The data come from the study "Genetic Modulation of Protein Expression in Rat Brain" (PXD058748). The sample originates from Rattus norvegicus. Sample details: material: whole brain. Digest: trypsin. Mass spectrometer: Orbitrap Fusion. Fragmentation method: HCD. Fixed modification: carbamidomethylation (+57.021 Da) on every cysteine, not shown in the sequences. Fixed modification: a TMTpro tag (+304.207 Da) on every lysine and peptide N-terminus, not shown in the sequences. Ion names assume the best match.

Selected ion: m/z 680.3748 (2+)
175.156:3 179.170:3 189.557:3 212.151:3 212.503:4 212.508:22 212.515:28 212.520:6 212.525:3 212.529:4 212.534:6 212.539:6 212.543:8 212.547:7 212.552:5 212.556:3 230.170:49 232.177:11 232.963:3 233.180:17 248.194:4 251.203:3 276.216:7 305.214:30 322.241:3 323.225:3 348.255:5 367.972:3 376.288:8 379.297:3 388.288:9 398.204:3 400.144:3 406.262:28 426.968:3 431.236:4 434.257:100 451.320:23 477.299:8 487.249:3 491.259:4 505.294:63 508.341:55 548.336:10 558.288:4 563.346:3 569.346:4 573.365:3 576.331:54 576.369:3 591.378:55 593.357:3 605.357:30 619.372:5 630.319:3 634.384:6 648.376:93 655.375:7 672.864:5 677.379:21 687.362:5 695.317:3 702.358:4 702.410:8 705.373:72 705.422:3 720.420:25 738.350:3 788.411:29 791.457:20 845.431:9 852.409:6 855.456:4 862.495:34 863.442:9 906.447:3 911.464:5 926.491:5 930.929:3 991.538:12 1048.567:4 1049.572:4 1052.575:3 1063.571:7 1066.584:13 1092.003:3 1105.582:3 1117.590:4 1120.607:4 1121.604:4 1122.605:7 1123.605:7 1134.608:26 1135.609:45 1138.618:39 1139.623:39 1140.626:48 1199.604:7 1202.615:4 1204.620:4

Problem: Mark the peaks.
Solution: intact tag 305.21; a1 406.26; b1 434.26; y1 451.32; a2 477.30; b2 505.29; y2 508.34; a3 548.34; b3 576.33; y3-CH4SO 591.38; precursor-CH4SO^2 648.38; y3 655.38; a4 677.38; b4-H2O 687.36; b4 705.37; y4-CH4SO 720.42; b5-CH4SO 788.41; y5-CH4SO 791.46; b6-CH4SO 845.43; b5 852.41; y5 855.46; y6-CH4SO 862.50; y6 926.49

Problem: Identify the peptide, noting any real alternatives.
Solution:
- EAAEM(ox)GK - 99%

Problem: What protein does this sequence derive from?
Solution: Elongation factor 1-alpha 1 (Eef1a1, P62630), residues 45 to 51 (shared; other genes: 3).